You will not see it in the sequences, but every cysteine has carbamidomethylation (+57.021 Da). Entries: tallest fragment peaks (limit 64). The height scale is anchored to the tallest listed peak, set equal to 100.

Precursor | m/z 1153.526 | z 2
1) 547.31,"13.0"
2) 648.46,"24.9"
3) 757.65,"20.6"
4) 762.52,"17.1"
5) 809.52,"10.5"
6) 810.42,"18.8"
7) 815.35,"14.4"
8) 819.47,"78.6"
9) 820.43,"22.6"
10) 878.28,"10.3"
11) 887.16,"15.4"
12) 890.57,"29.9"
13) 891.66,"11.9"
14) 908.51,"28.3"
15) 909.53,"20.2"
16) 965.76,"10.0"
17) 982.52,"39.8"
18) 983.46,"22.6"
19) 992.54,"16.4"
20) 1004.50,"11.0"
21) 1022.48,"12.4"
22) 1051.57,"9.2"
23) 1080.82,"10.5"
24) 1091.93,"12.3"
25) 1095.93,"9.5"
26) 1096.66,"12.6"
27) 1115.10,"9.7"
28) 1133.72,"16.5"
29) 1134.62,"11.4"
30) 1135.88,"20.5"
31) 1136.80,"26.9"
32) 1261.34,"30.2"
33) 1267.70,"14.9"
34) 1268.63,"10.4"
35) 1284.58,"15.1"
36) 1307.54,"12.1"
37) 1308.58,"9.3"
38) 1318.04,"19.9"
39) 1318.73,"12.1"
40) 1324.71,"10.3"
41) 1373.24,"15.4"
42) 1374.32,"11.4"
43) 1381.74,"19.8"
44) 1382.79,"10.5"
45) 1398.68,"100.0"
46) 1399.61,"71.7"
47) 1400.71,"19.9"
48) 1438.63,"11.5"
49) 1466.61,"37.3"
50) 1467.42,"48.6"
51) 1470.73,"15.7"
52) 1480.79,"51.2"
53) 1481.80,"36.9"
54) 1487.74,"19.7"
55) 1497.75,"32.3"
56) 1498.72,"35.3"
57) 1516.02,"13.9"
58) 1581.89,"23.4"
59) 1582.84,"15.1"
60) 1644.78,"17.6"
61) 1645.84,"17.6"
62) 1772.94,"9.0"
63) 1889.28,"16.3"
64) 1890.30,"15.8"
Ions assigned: y5 (547.31), y6 (648.46), y7 (762.52), b7 (809.52), y8 (819.47), y8 M+1 (820.43), y15 2+ (887.16), y9 (982.52), y9 M+1 (983.46), y18 2+ (1051.57), b11 (1324.71), b12-NH3 (1470.73), b12 (1487.74), y13 (1497.75), y13 M+1 (1498.72), y14 (1644.78), y14 M+1 (1645.84), y15 (1772.94)
Suggested sequence: GFTLDQFINQCYGNTEDVGK, 0.99
Molecular formula: C100H148N26O35S
Matched intensity: 30%
Measured neutral mass: 2305.037 Da

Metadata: The specimen is from Magallana gigas. The sample: material: gill mitochondria; extract: phosphoprotein-enriched mitochondrial proteins. The protease used was trypsin. Low-resolution MS/MS; allow 0.5 m/z on fragment masses.